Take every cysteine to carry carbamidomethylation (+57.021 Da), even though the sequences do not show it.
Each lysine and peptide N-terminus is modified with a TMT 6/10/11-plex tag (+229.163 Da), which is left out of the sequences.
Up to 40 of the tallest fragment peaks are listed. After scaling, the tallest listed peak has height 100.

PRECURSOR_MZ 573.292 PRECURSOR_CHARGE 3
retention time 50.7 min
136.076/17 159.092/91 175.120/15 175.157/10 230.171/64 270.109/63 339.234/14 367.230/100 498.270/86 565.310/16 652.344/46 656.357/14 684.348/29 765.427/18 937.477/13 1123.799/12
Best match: HMWPGDLSAVYGR [very high, 99%]
Modifications: only the fixed ones | Formula: C75[13C]4H117N20[15N]O20S | Matched intensity: 96% | Species: Danio rerio | Observed mass: 1716.854 Da | Stretches of unproven order: G5-D6, A9-G12
Peak assignments: [(136.08, "imm. Y"), (159.09, "imm. W"), (175.12, "y1"), (230.17, "whole tag"), (270.11, "internal PGD"), (339.23, "a1"), (367.23, "b1"), (498.27, "b2"), (565.31, "y5"), (652.34, "y6"), (656.36, "a3"), (684.35, "b3"), (765.43, "y7"), (937.48, "y9")]

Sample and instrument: This sample is of Danio rerio origin. Sample details: material: testis; time: 21 days exposure. Digested with trypsin. Instrument | Q Exactive.